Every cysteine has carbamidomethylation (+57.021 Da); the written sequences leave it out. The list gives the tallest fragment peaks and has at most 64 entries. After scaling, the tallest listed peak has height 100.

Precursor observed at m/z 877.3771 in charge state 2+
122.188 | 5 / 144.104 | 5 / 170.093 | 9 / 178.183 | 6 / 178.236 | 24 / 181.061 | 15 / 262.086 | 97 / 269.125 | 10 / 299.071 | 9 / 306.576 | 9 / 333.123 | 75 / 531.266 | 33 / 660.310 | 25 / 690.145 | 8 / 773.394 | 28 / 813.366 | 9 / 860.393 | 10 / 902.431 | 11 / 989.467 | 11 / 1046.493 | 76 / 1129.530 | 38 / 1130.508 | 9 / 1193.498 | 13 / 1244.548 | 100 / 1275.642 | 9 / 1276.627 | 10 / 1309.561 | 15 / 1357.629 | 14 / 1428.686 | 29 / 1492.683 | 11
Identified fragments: 531.27 y4 | 660.31 y5 +E | 773.39 y6 +L | 902.43 y7 +E | 989.47 y8 +S | 1046.49 y9 +G | 1492.68 y13 | 262.09 b2 +NM(ox) | 333.12 b3 +A | 1129.53 y10-64 | 1244.55 y11-64 | 269.13 b3-64
Likeliest peptide: NM(ox)ALDM(ox)GSELENQNR
Estimated probability: 99%
Competing matches: none
Calculated monoisotopic mass: 1752.7407 Da
Mass error: -0.6 ppm
Intensity explained: 71%

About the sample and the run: Organisms in this study: Spodoptera frugiperda and Trichoplusia ni. Recorded for this sample: strain: High Five; material: cells; extract: tryptic peptides, high pH reversed-phase prefractionated; method: MaxQuant Andromeda peak list, HCD FTMS. Enzyme used for proteolysis: trypsin. Note that fragments of known charge are reported as if singly charged.